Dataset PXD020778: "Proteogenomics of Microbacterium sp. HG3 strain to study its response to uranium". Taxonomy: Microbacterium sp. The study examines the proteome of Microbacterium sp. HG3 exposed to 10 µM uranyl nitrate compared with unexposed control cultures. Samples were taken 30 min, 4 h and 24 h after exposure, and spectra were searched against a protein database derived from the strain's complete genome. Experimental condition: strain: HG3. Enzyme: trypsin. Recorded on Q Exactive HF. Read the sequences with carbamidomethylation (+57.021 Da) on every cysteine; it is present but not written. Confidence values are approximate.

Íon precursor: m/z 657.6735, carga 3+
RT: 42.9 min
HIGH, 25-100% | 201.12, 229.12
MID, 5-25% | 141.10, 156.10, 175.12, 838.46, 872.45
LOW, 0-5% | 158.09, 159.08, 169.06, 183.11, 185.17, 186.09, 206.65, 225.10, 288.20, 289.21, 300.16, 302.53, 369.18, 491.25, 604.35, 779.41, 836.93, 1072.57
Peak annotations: [(201.12, "a2"), (229.12, "b2"), (175.12, "y1"), (838.46, "y8"), (186.09, "internal AN"), (300.16, "b3"), (158.09, "y1-NH3"), (491.25, "y5"), (779.41, "y14++"), (604.35, "y6"), (159.08, "internal SA")]
Candidate: DIANSAEYLRPHLGASTR, probable, 90%
Theoretical neutral mass: 1969.9970 Da
Precursor mass error: +0.9 ppm
Matched intensity: 78%
Neutral mass: 1969.999 Da